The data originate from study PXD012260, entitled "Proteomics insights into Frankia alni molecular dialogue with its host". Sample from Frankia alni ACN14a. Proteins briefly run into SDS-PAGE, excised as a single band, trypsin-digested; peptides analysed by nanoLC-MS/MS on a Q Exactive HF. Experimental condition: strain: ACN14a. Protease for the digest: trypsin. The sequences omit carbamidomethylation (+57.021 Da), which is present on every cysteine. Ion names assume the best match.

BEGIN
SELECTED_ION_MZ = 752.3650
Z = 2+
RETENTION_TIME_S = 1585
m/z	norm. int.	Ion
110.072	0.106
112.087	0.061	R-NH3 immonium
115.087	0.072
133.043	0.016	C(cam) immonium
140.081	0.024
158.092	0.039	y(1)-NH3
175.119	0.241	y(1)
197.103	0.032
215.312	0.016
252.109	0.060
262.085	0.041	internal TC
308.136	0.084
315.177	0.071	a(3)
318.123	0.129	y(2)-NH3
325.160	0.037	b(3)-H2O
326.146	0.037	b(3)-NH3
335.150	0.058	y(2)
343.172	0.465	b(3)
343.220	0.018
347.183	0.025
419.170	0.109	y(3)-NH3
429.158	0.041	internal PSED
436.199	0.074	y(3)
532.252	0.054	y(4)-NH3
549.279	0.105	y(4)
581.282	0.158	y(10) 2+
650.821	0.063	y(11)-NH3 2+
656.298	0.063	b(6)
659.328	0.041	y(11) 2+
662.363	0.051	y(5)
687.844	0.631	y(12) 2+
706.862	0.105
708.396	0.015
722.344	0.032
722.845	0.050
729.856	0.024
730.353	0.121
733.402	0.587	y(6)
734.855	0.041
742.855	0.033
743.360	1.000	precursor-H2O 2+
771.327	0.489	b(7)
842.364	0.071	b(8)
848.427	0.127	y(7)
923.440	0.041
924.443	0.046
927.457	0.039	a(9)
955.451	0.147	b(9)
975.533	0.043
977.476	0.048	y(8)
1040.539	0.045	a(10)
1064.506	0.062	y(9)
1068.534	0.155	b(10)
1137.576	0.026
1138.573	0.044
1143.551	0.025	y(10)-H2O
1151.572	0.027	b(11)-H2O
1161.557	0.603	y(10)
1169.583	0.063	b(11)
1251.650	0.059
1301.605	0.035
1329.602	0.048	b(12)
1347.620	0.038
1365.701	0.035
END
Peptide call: EGRPSEDAILTCR
Posterior probability: 99%
Other possibilities: n/a
PTMs: only the fixed ones
Monoisotopic mass: 1502.7147 Da
Precursor mass error: +0.5 ppm
Species: Frankia alni
Observed mass: 1502.715 Da
Stretches of unproven order: none